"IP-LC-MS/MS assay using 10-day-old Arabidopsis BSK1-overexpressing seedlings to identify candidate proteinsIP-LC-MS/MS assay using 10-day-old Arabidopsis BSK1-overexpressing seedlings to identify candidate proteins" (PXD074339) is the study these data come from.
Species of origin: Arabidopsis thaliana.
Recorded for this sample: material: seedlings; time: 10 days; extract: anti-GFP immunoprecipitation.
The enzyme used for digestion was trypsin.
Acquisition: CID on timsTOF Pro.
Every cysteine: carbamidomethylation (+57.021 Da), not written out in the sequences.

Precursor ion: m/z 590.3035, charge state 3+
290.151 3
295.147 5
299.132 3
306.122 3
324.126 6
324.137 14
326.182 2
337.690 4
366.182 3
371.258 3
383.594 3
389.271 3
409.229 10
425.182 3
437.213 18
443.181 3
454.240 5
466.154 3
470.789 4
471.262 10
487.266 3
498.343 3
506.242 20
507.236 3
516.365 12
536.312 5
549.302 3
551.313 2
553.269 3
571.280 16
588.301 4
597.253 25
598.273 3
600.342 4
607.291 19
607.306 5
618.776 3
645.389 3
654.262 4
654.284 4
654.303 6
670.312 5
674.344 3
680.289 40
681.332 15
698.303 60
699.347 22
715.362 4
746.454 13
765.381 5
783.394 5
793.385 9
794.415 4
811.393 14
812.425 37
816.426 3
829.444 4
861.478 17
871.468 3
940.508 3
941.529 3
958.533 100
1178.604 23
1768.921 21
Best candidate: HADICTLPDTEKQIK (near certain)
PTMs: only the fixed ones
Molecular formula: C75H125N21O26S
Calculated monoisotopic mass: 1767.8825 Da
Error: +3.5 ppm
Intensity explained: 60%
Bonds covered: 10 of 14
Protein match: Albumin (ALB, P02769)
Peptide ends: one end was not made by the enzyme
Stretches of unproven order: A2-D3, K12-K15
What each peak is:
ion	m/z
b5++	299.132
b3-H2O	306.122
b3	324.137
b4	437.213
internal PDTE	443.181
y8-NH3++	471.262
y4-H2O	498.343
y4	516.365
y9++	536.312
internal PDTEK	571.280
b5	597.253
y5	645.389
b6-H2O	680.289
b6	698.303
y6	746.454
a7	783.394
b7-H2O	793.385
b7	811.393
y14++	816.426
y7	861.478
y8-H2O	940.508
y8	958.533
p	1768.921